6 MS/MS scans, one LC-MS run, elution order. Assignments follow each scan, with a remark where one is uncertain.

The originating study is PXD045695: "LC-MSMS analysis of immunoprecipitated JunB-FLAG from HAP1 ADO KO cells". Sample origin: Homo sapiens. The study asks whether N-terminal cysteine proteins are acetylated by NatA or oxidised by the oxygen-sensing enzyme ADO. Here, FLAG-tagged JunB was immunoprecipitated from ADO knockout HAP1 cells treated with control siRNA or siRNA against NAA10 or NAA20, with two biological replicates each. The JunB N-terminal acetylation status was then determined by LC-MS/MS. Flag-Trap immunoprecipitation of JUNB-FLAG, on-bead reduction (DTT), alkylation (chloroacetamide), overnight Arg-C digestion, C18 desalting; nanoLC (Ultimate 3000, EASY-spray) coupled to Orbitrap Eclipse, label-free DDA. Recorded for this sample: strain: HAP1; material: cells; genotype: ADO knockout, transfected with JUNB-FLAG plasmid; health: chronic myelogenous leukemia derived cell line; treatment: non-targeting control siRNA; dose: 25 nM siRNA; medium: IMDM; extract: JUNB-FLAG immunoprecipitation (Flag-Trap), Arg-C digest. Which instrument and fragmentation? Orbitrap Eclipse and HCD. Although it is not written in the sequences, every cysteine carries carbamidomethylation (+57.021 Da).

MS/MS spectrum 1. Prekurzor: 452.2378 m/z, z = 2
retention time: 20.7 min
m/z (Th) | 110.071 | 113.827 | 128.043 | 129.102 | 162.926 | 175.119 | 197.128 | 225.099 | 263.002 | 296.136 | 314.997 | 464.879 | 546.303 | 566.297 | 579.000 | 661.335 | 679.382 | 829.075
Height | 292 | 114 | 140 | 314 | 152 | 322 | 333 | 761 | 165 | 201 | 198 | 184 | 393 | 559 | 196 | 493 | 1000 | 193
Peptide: SHILYDR
Posterior probability: 0.90
Not ruled out: none found
Explained intensity: 49% | Bonds covered: 3 of 6 | Residues the ladder does not order: S1-H2, L4-D6
Annotation:
110.071 → immonium H
175.119 → y1
225.099 → b2
566.297 → y4
679.382 → y5

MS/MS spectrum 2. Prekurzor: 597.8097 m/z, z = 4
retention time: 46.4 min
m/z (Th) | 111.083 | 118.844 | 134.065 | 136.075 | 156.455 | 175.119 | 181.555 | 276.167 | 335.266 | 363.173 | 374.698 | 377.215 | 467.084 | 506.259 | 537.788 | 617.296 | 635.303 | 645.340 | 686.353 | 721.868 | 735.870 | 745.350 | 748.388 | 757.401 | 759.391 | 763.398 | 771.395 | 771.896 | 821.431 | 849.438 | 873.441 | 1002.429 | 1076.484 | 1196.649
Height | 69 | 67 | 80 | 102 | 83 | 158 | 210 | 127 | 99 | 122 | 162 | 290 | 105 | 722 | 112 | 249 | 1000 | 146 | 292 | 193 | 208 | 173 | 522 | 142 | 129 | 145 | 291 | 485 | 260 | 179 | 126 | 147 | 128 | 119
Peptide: SSTPRESPCGKIAVAVLEETTR
Posterior probability: 0.90
Not ruled out: none found
Explained intensity: 61% | Bonds covered: 10 of 21 | Residues the ladder does not order: S1-S7, P8-C9, G10-V14
Annotation:
175.119 → y1
276.167 → y2
374.698 → y6++
377.215 → y3
506.259 → y4
617.296 → y5-H2O
635.303 → y5
735.870 → b14++
745.350 → b7
748.388 → y6
771.395 → b15++
771.896 → b15++ M+1
1002.429 → b9

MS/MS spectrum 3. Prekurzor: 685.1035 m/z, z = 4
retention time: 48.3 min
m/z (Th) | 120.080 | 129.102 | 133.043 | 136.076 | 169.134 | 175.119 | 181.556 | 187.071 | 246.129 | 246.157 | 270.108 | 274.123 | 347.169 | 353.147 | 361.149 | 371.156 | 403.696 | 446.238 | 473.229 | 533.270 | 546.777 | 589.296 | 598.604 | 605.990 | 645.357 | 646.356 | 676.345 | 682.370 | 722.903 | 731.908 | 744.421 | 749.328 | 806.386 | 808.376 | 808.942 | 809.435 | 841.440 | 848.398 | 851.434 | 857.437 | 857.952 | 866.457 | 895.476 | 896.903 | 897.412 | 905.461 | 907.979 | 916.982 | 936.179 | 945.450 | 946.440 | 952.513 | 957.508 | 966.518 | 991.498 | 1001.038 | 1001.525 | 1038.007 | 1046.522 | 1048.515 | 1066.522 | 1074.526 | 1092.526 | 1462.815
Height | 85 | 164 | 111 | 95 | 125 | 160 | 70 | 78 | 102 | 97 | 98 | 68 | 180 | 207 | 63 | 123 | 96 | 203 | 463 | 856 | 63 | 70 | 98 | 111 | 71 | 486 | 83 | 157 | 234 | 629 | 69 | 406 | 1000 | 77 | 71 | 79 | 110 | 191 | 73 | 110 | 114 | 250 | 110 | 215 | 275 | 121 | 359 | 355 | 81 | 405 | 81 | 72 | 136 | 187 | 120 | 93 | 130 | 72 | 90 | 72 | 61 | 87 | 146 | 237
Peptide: EGKLEHTLARDLVPGDTVCLSVGDR
Posterior probability: 0.99
Not ruled out: none found
Explained intensity: 57% | Bonds covered: 12 of 24 | Residues the ladder does not order: E1-G2, K3-L12, P14-G15, G23-D24
Annotation:
133.043 → immonium C(cam)
175.119 → y1
187.071 → b2
246.129 → int. CL-CO
270.108 → int. PGD
274.123 → int. CL
347.169 → y3
371.156 → int. PGDT
403.696 → y7++
446.238 → y4
533.270 → y5
646.356 → y6
676.345 → b6-H2O
682.370 → b12++
722.903 → b13-H2O++
731.908 → b13++
806.386 → y7
808.942 → b15++
857.952 → b16-NH3++
866.457 → b16++
905.461 → y8
907.979 → b17-H2O++
916.982 → b17++
957.508 → b18-H2O++
966.518 → b18++
1046.522 → b19++
1462.815 → b13

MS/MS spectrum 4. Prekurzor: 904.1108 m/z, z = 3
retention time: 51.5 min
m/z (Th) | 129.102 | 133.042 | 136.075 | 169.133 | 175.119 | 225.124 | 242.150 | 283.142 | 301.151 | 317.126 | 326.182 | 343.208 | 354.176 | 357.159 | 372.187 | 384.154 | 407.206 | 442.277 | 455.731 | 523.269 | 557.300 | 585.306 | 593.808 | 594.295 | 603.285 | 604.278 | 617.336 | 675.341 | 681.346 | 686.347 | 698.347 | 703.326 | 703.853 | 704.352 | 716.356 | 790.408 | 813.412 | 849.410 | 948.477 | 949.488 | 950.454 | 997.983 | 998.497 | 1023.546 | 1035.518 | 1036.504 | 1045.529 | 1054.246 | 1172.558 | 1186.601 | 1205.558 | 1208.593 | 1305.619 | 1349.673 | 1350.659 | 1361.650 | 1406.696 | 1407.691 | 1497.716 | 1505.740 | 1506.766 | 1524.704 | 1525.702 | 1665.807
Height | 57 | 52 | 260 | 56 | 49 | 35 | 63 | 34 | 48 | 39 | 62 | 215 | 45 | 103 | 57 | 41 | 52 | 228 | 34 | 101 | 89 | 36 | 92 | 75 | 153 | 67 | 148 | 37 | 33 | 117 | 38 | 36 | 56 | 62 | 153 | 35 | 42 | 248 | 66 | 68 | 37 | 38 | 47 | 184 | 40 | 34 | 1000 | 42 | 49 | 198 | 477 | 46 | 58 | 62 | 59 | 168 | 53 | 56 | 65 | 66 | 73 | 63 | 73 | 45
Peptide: AGATASKEPPLYYGVCPVYEDVPAR
Posterior probability: 0.99
Not ruled out: none found
Explained intensity: 83% | Bonds covered: 18 of 24 | Residues the ladder does not order: A1-T4, S6-E8, P23-A24
Annotation:
133.042 → immonium C(cam)
136.075 → immonium Y
175.119 → y1
283.142 → b4-H2O
301.151 → b4
317.126 → int. GVC
326.182 → y3-NH3
343.208 → y3
354.176 → b5-H2O
357.159 → int. VCP
372.187 → b5
384.154 → int. YYG
407.206 → b9++
442.277 → y4
455.731 → b10++
523.269 → y9++
557.300 → y5
593.808 → b12++
594.295 → int. PLYYG
603.285 → y10++
675.341 → b13++
686.347 → y6
698.347 → b8-H2O
703.326 → int. PVYEDV
703.853 → b14++
704.352 → b14++ M+1
716.356 → b8
813.412 → b9
849.410 → y7
948.477 → y8
949.488 → y8 M+1
997.983 → y17++
1023.546 → b11
1045.529 → y9
1186.601 → b12
1205.558 → y10
1349.673 → b13
1361.650 → y12
1406.696 → b14
1407.691 → b14 M+1
1505.740 → b15
1524.704 → y13
1525.702 → y13 M+1
1665.807 → b16

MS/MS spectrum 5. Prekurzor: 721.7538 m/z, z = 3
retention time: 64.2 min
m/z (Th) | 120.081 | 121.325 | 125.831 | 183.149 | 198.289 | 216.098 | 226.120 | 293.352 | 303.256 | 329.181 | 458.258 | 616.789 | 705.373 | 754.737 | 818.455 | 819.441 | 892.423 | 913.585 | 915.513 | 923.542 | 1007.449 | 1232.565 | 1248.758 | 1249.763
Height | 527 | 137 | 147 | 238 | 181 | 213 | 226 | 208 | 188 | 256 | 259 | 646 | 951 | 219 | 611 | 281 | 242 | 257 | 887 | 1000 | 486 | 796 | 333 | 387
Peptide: GLFPGVRPLPITPIGVTAAMR
Posterior probability: 0.60
Not ruled out: none found
Annotation:
120.081 → immonium F
329.181 → int. GVTA
458.258 → y9++
705.373 → y7
818.455 → y8
915.513 → y9
923.542 → y18++
1248.758 → b12
1249.763 → b12 M+1

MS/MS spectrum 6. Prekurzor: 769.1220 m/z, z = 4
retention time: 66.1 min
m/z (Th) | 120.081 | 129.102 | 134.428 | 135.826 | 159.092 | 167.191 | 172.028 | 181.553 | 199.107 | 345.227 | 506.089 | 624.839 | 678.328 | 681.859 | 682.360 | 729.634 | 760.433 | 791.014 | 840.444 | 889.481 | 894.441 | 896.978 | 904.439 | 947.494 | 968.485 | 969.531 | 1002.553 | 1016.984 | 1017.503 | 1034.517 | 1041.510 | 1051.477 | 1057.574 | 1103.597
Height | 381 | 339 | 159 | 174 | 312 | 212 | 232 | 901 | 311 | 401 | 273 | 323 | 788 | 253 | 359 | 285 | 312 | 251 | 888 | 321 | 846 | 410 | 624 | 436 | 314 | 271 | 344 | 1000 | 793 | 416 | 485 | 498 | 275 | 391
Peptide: KIMTGSFEFPEEEWSQISEMAKDVVR
Posterior probability: 0.60
Not ruled out: none found
Annotation:
120.081 → immonium F
159.092 → immonium W
345.227 → a3
678.328 → y17+++
681.859 → y12++
682.360 → y12++ M+1
894.441 → b8
947.494 → y8
1016.984 → y17++
1017.503 → y9-NH3
1034.517 → y9
1041.510 → b9